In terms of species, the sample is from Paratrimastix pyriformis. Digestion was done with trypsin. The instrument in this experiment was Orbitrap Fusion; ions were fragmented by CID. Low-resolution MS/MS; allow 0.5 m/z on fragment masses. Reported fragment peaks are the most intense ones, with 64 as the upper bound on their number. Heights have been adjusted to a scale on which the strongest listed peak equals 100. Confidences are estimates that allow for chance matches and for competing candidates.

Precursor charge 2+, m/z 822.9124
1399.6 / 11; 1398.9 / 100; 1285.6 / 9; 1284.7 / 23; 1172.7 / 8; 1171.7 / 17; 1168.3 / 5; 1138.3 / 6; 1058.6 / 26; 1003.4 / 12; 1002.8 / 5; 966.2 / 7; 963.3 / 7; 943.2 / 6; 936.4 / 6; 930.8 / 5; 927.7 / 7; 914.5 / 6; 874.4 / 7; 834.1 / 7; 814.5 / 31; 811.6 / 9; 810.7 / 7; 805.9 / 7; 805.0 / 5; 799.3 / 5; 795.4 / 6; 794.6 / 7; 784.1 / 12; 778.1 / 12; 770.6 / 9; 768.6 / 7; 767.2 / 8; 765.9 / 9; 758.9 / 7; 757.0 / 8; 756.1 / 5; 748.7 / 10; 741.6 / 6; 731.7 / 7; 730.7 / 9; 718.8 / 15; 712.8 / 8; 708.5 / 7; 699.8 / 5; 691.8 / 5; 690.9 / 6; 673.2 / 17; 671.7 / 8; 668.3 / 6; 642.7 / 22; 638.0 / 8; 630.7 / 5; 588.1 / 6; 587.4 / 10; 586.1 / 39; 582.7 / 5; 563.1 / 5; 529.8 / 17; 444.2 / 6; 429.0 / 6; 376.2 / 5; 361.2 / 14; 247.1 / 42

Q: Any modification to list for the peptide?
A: Yes. Modification(s): a TMT 6/10/11-plex tag on the N-terminus.

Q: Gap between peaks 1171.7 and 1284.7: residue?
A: Between the peaks lies a gap of 113.0, matching leucine or isoleucine (L/I), for which the residue mass is 113.1.

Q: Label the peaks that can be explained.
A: 247.1 y2+ +PM, 361.2 y3+ +N, 587.4 y5+ +IL, 668.3 b3+ +[+229.1629]-FQY, 799.3 b4+ +M, 1058.6 b6+ +QM, 1171.7 b7+ +I, 1284.7 b8+ +L, 1398.9 b9+ +N, 1172.7 b7+ M+1, 1285.6 b8+ M+1

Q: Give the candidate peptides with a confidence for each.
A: [+229.1629]-FQYMQMILNPM
ID confidence: confident

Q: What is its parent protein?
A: Plant auxin-responsive GH3 (PAPYR_1799, A0ABQ8UTE5), residues 139 to 149.

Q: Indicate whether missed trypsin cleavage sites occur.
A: None present.

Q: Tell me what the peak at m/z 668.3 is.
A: Identity of m/z 668.3: b3+ - the first 3 residues (FQY), charge 1+.

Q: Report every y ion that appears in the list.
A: y2, y3 and y5.